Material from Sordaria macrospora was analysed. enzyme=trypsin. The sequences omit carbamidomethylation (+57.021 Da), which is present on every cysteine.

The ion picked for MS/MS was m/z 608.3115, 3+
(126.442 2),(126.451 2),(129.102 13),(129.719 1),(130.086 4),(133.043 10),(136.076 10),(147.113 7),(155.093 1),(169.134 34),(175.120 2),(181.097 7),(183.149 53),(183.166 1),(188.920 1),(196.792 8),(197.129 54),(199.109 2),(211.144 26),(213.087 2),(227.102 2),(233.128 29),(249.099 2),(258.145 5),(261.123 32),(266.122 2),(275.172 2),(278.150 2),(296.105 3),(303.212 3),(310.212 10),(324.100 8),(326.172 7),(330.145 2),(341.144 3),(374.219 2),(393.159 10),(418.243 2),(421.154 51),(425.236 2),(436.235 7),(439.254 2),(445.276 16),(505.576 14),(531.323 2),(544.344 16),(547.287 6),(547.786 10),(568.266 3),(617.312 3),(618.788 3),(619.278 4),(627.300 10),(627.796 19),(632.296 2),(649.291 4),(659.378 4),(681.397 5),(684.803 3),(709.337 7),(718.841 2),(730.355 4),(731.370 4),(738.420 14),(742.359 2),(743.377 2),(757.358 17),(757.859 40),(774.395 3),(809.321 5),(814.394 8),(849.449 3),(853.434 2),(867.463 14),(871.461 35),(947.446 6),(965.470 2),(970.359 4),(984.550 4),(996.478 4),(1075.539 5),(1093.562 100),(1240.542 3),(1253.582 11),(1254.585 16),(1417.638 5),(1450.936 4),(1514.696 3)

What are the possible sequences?
* VPLPYCPEEGHVGLQK, near certain

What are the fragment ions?
y1-H2O at 129.102 | y1-NH3 at 130.086 | immonium C(cam) at 133.043 | immonium Y at 136.076 | y1 at 147.113 | a2 at 169.134 | internal-PL-CO at 183.149 | b2 at 197.129 | internal-PE-CO at 199.109 | internal-PL at 211.144 | internal-PE at 227.102 | internal-PY-CO at 233.128 | y2-NH3 at 258.145 | internal-PY at 261.123 | y2 at 275.172 | internal-YC-CO at 296.105 | b3 at 310.212 | internal-YC at 324.100 | internal-PYC at 421.154 | y8-H2O^2 at 425.236 | y4 at 445.276 | y5 at 544.344 | y10^2 at 547.287 | y11-NH3^2 at 618.788 | y11^2 at 627.300 | internal-PEEGHV at 649.291 | y6 at 681.397 | b13-H2O^2 at 709.337 | b6 at 730.355 | y7 at 738.420 | y13^2 at 757.358 | y8-H2O at 849.449 | y15-H2O^2 at 853.434 | y8 at 867.463 | y10-H2O at 1075.539 | y10 at 1093.562 | y11 at 1253.582 | y11 M+1 at 1254.585 | b13-H2O at 1417.638

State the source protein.
Mandelate racemase/muconate lactonizing enzyme C-terminal domain-containing protein (SMACR_05851, A0A8S8ZH82), residues 241 to 256.

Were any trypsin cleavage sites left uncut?
Zero missed sites.

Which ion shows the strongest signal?
The peak at m/z 1093.562 is y10: the last 10 residues (PEEGHVGLQK), charge 1+.

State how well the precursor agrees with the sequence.
Expected m/z 608.3101; deviation +2.4 ppm.